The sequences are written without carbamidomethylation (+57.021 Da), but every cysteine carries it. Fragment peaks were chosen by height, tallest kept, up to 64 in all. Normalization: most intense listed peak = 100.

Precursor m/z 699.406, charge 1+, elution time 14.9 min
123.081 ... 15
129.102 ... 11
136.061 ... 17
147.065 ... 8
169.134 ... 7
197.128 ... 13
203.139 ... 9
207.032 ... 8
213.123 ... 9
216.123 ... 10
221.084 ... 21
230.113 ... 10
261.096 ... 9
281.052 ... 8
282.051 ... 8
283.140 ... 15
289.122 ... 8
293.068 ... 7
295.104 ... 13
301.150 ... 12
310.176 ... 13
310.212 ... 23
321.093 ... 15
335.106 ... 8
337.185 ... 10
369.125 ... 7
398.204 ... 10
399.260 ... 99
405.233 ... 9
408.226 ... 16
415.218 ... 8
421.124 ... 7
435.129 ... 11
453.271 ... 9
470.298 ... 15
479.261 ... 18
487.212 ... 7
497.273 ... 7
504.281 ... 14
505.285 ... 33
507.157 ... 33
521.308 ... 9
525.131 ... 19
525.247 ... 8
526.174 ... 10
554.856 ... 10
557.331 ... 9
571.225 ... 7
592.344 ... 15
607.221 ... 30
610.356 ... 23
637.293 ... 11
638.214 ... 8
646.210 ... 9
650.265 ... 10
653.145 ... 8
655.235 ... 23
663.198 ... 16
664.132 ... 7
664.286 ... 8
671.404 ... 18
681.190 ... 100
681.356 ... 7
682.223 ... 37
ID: AASAPVLA
Assignment confidence: 99%
Modifications: none
Theoretical neutral mass: 698.3963 Da
Matched intensity: 27%
Bonds covered: 6 of 7
Protein: Dipeptidyl peptidase 2 (DPP7, Q9UHL4)
Protein positions: 184-191
Protein's organism: Homo sapiens
Observed mass: 698.399 Da
Residues the ladder does not order: none
Peak identities:
123.081 ... 15 <?>
129.102 ... 11 <?>
136.061 ... 17 <?>
147.065 ... 8 <?>
169.134 ... 7 <?>
197.128 ... 13 <?>
203.139 ... 9 <y2>
207.032 ... 8 <?>
213.123 ... 9 <?>
216.123 ... 10 <?>
221.084 ... 21 <?>
230.113 ... 10 <b3>
261.096 ... 9 <?>
281.052 ... 8 <?>
282.051 ... 8 <?>
283.140 ... 15 <b4-H2O>
289.122 ... 8 <?>
293.068 ... 7 <?>
295.104 ... 13 <?>
301.150 ... 12 <b4>
310.176 ... 13 <?>
310.212 ... 23 <internal PVL>
321.093 ... 15 <?>
335.106 ... 8 <?>
337.185 ... 10 <?>
369.125 ... 7 <?>
398.204 ... 10 <b5>
399.260 ... 99 <y4>
405.233 ... 9 <?>
408.226 ... 16 <?>
415.218 ... 8 <?>
421.124 ... 7 <?>
435.129 ... 11 <?>
453.271 ... 9 <?>
470.298 ... 15 <y5>
479.261 ... 18 <b6-H2O>
487.212 ... 7 <?>
497.273 ... 7 <b6>
504.281 ... 14 <?>
505.285 ... 33 <?>
507.157 ... 33 <?>
521.308 ... 9 <?>
525.131 ... 19 <?>
525.247 ... 8 <?>
526.174 ... 10 <?>
554.856 ... 10 <?>
557.331 ... 9 <y6>
571.225 ... 7 <?>
592.344 ... 15 <b7-H2O>
607.221 ... 30 <?>
610.356 ... 23 <b7>
637.293 ... 11 <?>
638.214 ... 8 <?>
646.210 ... 9 <?>
650.265 ... 10 <?>
653.145 ... 8 <?>
655.235 ... 23 <?>
663.198 ... 16 <?>
664.132 ... 7 <?>
664.286 ... 8 <?>
671.404 ... 18 <?>
681.190 ... 100 <?>
681.356 ... 7 <?>
682.223 ... 37 <?>

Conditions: The sample was sourced from Homo sapiens. The sample: strain: A375; material: melanoma cells; extract: MHC class I immunopeptides (mild acid elution); method: Orbitrap Astral, data dependent acquisition. Take into account that no protease digestion was applied to these peptides. MS/MS fragmentation: HCD.